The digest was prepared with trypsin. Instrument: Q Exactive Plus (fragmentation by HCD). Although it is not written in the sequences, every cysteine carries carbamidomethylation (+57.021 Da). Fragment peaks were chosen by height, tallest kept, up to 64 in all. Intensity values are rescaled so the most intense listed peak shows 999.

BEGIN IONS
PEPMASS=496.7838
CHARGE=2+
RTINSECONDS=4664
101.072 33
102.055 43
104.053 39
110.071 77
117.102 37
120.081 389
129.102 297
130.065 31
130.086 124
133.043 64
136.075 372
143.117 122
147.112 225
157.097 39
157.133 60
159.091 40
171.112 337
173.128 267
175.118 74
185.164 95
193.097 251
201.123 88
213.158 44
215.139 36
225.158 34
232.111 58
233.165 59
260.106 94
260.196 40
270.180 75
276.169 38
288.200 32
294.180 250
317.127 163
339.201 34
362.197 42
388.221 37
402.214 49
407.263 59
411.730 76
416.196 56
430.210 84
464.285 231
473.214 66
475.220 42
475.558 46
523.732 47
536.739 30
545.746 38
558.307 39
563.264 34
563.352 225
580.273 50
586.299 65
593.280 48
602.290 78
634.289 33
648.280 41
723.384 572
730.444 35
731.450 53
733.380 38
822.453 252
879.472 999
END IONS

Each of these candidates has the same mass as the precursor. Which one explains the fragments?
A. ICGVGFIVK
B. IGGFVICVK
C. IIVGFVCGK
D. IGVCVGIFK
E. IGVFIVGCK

The peptide is IGVCVGIFK (D). Totals of matched b and y ions: 4 for A, 5 for B, 2 for C, 14 for D and 8 for E.

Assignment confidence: 99%
Peak identities:
| m/z | ion |
|---|---|
| 147.112 | y(1) |
| 294.180 | y(2) |
| 407.263 | y(3) |
| 464.285 | y(4) |
| 563.352 | y(5) |
| 723.384 | y(6) |
| 362.197 | y(6)^2 |
| 822.453 | y(7) |
| 411.730 | y(7)^2 |
| 879.472 | y(8) |
| 171.112 | b(2) |
| 270.180 | b(3) |
| 430.210 | b(4) |
| 586.299 | b(6) |
| 129.102 | y(1)-H2O |
| 130.086 | y(1)-NH3 |
| 276.169 | y(2)-H2O |
| 143.117 | a(2) |
| 402.214 | a(4) |
| 558.307 | a(6) |
| 157.097 | int GV |
| 232.111 | int VC-CO |
| 260.106 | int VC |
| 317.127 | int GVC |
| 416.196 | int GVCV |
| 120.081 | immonium F |
| 133.043 | immonium C(cam) |